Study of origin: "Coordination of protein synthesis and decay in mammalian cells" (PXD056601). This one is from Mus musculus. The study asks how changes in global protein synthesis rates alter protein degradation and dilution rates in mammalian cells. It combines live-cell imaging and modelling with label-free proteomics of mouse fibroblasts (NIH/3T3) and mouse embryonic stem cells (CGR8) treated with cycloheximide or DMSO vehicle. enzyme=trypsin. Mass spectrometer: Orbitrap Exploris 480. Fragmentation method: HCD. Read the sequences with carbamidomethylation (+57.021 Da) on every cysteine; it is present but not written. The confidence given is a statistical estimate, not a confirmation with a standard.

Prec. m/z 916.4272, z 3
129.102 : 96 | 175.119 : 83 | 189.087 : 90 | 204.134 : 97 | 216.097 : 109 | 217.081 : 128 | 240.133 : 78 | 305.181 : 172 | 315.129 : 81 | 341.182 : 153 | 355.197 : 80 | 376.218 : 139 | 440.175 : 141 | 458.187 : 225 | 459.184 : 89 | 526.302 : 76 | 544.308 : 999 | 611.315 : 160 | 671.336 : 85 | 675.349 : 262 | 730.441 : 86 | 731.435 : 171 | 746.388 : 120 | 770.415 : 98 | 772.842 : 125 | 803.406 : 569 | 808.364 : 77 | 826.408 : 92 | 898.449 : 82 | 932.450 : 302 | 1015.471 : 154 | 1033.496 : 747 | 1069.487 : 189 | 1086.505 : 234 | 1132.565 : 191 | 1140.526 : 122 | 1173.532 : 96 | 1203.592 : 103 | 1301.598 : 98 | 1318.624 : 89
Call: SEGTTPEKNAASQQDAVTEGAMPAATGK
Assignment confidence: 99%
Modifications: none
Calculated mass: 2746.2716 Da
Cleavages seen: 17 of 27
Species: Mus musculus
Observed mass: 2746.260 Da
Ion assignments:
204.134	y2
305.181	y3
376.218	y4
544.308	y6
675.349	y7
746.388	y8
803.406	y9
932.450	y10
1033.496	y11
1132.565	y12
1203.592	y13
1318.624	y14
217.081	b2
1015.471	b10
1086.505	b11
1173.532	b12
1301.598	b13
772.842	b15(2+)
808.364	b16(2+)
129.102	y1-18
526.302	y6-18
458.187	b5-18
1069.487	b11-17
189.087	a2
216.097	internal SQ
240.133	internal PAA
315.129	internal QDA
341.182	internal PAAT
355.197	internal PEK
459.184	internal SQQD
611.315	internal PEKNAA